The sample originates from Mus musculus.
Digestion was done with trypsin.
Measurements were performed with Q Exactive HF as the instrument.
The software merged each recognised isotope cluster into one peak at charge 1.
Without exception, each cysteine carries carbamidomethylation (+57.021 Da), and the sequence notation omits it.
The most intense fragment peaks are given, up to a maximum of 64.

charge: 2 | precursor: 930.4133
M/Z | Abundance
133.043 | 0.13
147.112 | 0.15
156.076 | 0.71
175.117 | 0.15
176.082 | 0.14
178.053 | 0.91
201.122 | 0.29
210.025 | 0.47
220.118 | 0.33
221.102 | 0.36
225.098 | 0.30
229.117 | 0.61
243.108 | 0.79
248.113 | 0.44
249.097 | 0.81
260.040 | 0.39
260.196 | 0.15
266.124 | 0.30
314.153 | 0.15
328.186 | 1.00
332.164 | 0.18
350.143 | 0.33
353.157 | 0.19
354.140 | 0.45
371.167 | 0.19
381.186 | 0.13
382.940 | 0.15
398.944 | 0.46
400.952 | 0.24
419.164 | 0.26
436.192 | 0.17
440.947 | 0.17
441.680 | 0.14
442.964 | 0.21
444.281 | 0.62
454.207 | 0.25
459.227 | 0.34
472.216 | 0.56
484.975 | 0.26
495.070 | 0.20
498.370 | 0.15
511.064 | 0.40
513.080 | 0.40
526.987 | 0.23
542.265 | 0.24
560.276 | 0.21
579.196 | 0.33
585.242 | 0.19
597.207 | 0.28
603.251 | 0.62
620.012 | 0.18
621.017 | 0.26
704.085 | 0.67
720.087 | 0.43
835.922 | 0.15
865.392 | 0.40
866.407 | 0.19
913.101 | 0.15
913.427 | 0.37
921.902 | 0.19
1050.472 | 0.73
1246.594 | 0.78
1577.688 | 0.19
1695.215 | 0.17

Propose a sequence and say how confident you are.
QHTSCPVGQTCCPSLK
Chance of being right: 0.99

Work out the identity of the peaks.
Imm-C(cam)	133.043
y1	147.112
b2-H2O	248.113
b2-NH3	249.097
y2	260.196
b2	266.124
b3-NH3	350.143
b4-H2O	436.192
y4	444.281
b4	454.207
b5-NH3	597.207
y7	865.392
precursor-NH3 2+	921.902
y9	1050.472
y11	1246.594
y14-NH3	1577.688